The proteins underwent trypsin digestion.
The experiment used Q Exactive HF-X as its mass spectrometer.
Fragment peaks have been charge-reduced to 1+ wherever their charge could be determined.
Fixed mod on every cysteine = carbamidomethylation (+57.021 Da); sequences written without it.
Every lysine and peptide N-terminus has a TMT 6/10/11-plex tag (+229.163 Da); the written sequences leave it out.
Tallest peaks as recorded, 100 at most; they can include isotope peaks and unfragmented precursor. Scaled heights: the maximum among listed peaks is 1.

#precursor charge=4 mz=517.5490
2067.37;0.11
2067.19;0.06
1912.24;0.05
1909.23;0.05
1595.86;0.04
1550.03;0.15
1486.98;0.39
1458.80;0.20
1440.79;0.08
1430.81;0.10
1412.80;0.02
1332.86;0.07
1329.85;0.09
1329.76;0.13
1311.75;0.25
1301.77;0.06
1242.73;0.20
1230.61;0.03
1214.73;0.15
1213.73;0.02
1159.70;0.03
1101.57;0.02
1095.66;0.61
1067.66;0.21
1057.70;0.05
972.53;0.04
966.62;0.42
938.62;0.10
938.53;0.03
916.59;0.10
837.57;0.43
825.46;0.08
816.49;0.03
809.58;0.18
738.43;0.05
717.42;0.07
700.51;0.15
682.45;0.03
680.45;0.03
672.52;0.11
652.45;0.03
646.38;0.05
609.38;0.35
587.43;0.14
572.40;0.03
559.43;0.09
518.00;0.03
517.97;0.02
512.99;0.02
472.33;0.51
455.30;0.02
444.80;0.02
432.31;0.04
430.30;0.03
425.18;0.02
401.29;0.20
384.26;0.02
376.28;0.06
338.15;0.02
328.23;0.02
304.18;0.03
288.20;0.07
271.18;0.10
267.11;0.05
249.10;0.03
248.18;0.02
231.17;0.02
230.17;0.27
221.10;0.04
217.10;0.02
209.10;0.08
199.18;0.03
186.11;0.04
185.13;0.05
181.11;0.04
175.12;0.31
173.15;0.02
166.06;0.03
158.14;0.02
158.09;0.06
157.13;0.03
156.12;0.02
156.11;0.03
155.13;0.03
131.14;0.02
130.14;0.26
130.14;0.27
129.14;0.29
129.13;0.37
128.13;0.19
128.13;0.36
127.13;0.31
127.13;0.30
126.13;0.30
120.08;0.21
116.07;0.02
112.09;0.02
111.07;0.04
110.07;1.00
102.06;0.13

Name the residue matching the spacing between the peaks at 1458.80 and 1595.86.
The difference is 137.06, which corresponds to histidine (H), residue mass 137.06.

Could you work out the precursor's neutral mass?
Using (m/z − 1.00728) × 4, the mass is 2066.167 Da.

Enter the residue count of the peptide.
Length: 13 residues.

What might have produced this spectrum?
KIHEEFSEHALLR
Certainty: 99%

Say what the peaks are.
102.06 → imm(E)
110.07 → imm(H)
111.07 → imm(H) isotope
112.09 → imm(R-NH3)
120.08 → imm(F)
126.13 → reporter ion
127.13 → reporter ion
127.13 → reporter ion
128.13 → reporter ion
128.13 → reporter ion
129.13 → reporter ion
129.14 → reporter ion
130.14 → reporter ion
130.14 → reporter ion
131.14 → reporter ion
157.13 → internal AL-CO
158.09 → y1-NH3
175.12 → y1
181.11 → internal HA-CO
185.13 → internal AL
209.10 → internal HA
230.17 → whole tag
231.17 → whole tag isotope
249.10 → internal HE-H2O
267.11 → internal HE
271.18 → y2-NH3
288.20 → y2
338.15 → internal EHA
384.26 → y3-NH3
401.29 → y3
425.18 → internal SEHA
455.30 → y4-NH3
472.33 → y4
559.43 → a1
587.43 → b1
609.38 → y5
672.52 → a2
700.51 → b2
738.43 → y6
809.58 → a3
825.46 → y7
837.57 → b3
938.62 → a4
966.62 → b4
972.53 → y8
1067.66 → a5
1095.66 → b5
1101.57 → y9
1214.73 → a6
1230.61 → y10
1242.73 → b6
1301.77 → a7
1311.75 → b7-H2O
1329.76 → b7
1430.81 → a8
1440.79 → b8-H2O
1458.80 → b8
1595.86 → b9

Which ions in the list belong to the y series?
y1, y2, y3, y4, y5, y6, y7, y8, y9 and y10.

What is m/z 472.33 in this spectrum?
What appears at m/z 472.33 is y4, namely the last 4 residues (ALLR), charge 1+.

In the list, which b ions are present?
b1, b2, b3, b4, b5, b6, b7, b8 and b9.